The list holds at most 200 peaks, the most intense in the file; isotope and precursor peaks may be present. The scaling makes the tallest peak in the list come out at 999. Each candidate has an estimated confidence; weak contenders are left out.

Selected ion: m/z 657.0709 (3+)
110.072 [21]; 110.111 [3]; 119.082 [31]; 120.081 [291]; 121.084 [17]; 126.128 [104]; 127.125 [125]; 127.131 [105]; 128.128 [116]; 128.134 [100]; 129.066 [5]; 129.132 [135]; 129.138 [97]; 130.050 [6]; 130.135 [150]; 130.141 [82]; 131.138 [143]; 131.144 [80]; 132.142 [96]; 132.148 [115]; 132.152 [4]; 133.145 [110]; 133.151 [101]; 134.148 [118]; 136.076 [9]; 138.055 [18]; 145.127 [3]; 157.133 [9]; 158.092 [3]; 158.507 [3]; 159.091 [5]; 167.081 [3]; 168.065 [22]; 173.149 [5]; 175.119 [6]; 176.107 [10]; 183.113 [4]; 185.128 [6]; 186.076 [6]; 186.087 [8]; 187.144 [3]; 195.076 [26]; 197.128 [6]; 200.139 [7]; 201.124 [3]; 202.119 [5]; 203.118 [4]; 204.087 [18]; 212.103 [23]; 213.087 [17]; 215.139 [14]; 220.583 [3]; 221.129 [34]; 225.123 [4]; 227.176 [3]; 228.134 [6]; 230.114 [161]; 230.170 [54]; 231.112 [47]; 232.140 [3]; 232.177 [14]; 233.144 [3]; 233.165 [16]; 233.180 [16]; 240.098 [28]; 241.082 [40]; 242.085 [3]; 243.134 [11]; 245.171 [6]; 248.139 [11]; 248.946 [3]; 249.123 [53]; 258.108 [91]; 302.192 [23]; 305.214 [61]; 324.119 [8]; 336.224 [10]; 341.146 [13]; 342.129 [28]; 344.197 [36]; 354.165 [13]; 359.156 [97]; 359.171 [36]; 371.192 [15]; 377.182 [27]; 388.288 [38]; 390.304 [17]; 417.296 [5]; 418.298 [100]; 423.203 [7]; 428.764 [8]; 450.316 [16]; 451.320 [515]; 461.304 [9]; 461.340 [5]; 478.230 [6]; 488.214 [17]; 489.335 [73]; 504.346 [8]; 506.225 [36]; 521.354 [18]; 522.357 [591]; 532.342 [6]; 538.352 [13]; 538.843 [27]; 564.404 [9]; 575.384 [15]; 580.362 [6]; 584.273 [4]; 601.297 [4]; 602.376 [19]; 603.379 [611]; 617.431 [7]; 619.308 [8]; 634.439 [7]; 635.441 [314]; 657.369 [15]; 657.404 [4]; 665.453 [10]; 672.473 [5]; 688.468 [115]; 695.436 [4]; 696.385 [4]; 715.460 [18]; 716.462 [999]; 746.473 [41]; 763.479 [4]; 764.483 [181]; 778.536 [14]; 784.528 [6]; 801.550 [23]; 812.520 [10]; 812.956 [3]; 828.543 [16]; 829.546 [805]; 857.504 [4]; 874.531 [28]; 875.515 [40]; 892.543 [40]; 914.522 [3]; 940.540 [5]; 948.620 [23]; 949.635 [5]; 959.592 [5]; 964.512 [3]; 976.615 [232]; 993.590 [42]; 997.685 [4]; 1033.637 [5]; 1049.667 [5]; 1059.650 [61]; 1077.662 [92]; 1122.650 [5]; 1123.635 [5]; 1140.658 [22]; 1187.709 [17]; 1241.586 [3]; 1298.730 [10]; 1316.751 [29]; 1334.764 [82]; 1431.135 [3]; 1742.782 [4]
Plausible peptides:
1. (+304.21)-LANILFTQELAK(+304.21)	99%
Chemical formula: C79[13C]14H155N17[15N]4O24 | Calculated monoisotopic mass: 1968.1905 Da | Precursor error: +0.2 ppm | Share of listed intensity explained: 90% | Backbone bonds with an ion: 11 of 11 | Taxon: Python bivittatus
Peak identities:
ion	m/z
imm. F	120.081
imm. F isotope	121.084
reporter ion	126.128
reporter ion	127.125
reporter ion	127.131
reporter ion	128.128
reporter ion	128.134
reporter ion	129.132
reporter ion	129.138
reporter ion	130.135
reporter ion	130.141
reporter ion	131.138
reporter ion	131.144
reporter ion	132.142
reporter ion	132.148
reporter ion	132.152
reporter ion	133.145
reporter ion	133.151
reporter ion	134.148
internal LA-CO	157.133
internal AN-CO	158.092
internal LA	185.128
internal AN	186.087
internal NI-CO	200.139
internal TQ-CO	202.119
internal TQ-H2O	212.103
internal EL-CO	215.139
internal FT-CO	221.129
internal EL-H2O	225.123
internal IL	227.176
internal NI	228.134
internal TQ	230.114
internal FT-H2O	231.112
internal QE-H2O	240.098
internal EL	243.134
internal FT	249.123
internal QE	258.108
tag ion	305.214
internal TQE-H2O	341.146
internal TQE	359.156
internal FTQ-H2O	359.171
internal QEL	371.192
internal FTQ	377.182
a1	390.304
b1	418.298
y1	451.320
a2	461.340
b2	489.335
y2-H2O	504.346
internal FTQE	506.225
y2	522.357
a3	575.384
b3	603.379
y3-H2O	617.431
y3	635.441
a4	688.468
b4	716.462
y4-H2O	746.473
y4	764.483
a5	801.550
b5-NH3	812.520
b5	829.546
y5-H2O	874.531
y5-NH3	875.515
y5	892.543
a6	948.620
b6-NH3	959.592
b6	976.615
y6	993.590
a7	1049.667
b7-H2O	1059.650
b7	1077.662
y7-H2O	1122.650
y7-NH3	1123.635
y7	1140.658
b8-H2O	1187.709
b9-H2O	1316.751
b9	1334.764

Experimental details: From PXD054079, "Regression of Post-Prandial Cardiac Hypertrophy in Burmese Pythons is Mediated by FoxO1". Derived from Python bivittatus. Sample details: material: heart ventricle tissue; mixed: pooled feeding timepoints (TMT multiplex). The proteins underwent trypsin digestion. Data acquired on Q Exactive HF-X. Fragment m/z values are singly charged equivalents where a charge could be assigned, and as recorded otherwise.